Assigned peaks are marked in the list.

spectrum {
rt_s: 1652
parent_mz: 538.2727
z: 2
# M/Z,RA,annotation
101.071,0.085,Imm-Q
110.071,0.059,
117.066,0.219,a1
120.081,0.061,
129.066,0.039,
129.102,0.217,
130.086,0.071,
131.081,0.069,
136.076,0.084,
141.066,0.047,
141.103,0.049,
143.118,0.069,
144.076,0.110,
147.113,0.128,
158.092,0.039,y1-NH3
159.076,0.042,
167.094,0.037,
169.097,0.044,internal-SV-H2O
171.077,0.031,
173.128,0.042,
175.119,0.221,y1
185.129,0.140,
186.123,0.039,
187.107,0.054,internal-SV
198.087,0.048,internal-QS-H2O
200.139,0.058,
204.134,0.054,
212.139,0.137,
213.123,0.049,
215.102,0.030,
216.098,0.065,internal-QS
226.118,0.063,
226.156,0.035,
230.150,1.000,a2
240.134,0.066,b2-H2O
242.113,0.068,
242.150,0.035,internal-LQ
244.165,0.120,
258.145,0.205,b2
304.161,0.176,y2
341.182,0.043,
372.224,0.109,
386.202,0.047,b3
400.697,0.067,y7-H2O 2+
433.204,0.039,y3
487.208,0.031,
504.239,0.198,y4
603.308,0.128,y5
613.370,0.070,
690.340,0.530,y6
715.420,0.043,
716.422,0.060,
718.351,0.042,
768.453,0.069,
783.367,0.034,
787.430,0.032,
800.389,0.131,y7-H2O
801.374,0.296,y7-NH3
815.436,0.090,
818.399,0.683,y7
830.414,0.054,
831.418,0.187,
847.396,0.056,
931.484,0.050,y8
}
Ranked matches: {"(+57.02)-SLQSVAEER": "favoured"}
Measured neutral mass: 1074.531 Da

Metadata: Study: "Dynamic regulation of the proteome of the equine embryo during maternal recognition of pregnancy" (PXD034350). The sample analysed here came from Equus caballus. Conditions of this sample: material: embryo (conceptus). Digestion protease: trypsin. Precursors were fragmented using HCD; instrument: Q Exactive HF.